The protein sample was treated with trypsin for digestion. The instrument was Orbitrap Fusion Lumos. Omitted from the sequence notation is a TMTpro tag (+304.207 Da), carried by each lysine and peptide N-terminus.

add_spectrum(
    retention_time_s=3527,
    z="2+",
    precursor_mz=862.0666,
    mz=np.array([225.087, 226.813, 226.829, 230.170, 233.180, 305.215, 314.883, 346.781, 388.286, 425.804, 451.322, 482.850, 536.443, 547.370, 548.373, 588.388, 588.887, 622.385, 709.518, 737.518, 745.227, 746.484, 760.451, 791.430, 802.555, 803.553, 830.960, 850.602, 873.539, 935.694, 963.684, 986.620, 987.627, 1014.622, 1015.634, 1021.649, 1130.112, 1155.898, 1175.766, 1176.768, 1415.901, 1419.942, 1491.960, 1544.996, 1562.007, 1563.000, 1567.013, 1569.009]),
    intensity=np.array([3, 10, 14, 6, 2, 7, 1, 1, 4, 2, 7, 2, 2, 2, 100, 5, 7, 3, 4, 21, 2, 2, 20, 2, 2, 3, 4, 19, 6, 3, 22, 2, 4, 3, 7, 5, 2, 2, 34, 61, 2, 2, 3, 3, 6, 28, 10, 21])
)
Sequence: KILPDPK - high
Chemical formula: C62[13C]21H142N12[15N]6O19
Monoisotopic mass: 1722.1225 Da
Matched intensity: 53%
Cleavages seen: 5 of 6
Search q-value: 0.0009
Precursor neutral mass: 1722.119 Da
Residues the ladder does not order: P4-D5
Matched peaks:
305.215  whole tag
451.322  y1
548.373  y2
588.388  b5^2
588.887  b5^2 13C
709.518  a1
737.518  b1
760.451  y4
850.602  b2
873.539  y5
935.694  a3
963.684  b3
986.620  y6
1175.766  b5